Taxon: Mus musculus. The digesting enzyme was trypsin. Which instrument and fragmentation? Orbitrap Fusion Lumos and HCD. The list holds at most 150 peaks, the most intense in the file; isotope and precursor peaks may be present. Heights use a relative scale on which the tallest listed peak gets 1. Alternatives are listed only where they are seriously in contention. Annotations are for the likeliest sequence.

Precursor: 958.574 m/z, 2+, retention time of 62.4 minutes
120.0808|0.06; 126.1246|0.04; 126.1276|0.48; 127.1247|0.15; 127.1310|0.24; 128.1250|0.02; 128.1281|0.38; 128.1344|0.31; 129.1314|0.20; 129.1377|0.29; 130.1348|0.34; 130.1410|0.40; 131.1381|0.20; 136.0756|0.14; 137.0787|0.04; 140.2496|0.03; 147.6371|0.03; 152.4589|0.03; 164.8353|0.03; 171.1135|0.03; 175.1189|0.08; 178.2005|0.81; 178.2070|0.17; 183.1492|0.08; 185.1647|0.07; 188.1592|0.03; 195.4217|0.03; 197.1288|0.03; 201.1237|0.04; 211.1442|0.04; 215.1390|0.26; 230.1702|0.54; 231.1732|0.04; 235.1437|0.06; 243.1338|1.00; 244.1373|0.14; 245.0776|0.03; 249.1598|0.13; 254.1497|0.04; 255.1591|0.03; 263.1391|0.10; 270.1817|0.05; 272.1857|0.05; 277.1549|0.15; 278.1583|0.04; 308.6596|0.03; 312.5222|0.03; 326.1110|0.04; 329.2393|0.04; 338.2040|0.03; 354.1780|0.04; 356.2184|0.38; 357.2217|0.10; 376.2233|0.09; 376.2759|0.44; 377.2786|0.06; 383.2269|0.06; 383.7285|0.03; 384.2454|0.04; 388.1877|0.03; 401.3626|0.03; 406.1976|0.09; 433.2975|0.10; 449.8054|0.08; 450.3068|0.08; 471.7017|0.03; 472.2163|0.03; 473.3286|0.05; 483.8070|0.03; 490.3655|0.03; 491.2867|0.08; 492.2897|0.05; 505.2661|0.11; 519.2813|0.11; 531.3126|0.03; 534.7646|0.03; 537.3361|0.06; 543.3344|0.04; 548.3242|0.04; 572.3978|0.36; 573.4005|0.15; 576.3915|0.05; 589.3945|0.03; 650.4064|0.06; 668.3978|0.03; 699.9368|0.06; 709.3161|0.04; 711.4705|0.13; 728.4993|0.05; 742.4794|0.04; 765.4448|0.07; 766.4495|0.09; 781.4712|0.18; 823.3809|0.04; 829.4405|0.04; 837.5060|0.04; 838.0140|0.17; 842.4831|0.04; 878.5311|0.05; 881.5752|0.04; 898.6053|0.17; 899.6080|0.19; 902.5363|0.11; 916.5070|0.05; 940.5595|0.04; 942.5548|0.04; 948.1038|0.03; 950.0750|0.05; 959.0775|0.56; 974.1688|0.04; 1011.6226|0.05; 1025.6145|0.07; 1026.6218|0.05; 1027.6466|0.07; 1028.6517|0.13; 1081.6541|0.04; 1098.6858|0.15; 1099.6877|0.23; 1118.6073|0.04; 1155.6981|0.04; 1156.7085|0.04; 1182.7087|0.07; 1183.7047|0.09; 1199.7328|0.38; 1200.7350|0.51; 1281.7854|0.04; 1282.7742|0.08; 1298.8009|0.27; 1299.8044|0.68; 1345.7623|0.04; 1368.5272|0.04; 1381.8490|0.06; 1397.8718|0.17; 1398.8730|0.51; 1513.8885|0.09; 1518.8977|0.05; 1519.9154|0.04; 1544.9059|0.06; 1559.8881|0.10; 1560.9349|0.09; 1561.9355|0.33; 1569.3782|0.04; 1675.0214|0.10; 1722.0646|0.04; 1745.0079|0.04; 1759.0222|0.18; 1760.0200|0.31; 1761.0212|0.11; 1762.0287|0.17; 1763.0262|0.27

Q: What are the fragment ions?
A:
y1+: 376.2759
y3+: 572.3978
y4+: 728.4993
y6+: 898.6053
y7+: 1027.6466
y8+: 1098.6858
y9+: 1199.7328
y10+: 1298.8009
y11+: 1397.8718
y12+: 1560.9349
y13++: 837.5060
b2+: 243.1338
b3+: 356.2184
b4+: 519.2813
y4-NH3+: 711.4705
y6-NH3+: 881.5752
y8-NH3+: 1081.6541
y9-NH3+: 1182.7087
y10-NH3+: 1281.7854
b3-H2O+: 338.2040
a2+: 215.1390
a4+: 491.2867
internal IYV: 376.2233
internal EIY-H2O: 388.1877
internal EIY: 406.1976
internal EIYV: 505.2661
Y immonium: 136.0756
intact tag: 230.1702
reporter: 126.1246
reporter: 126.1276
reporter: 127.1247
reporter: 127.1310
reporter: 128.1250
reporter: 128.1281
reporter: 128.1344
reporter: 129.1314
reporter: 129.1377
reporter: 130.1348
reporter: 130.1410
reporter: 131.1381
Y immonium isotope: 137.0787
intact tag isotope: 231.1732
b2+ isotope: 244.1373
b3+ isotope: 357.2217
y1+ isotope: 377.2786
a4+ isotope: 492.2897
y3+ isotope: 573.4005
y9-NH3+ isotope: 1183.7047
y9+ isotope: 1200.7350

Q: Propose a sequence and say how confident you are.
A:
  LEIYVVTAEGLRPVK[TMT6plex] | 99%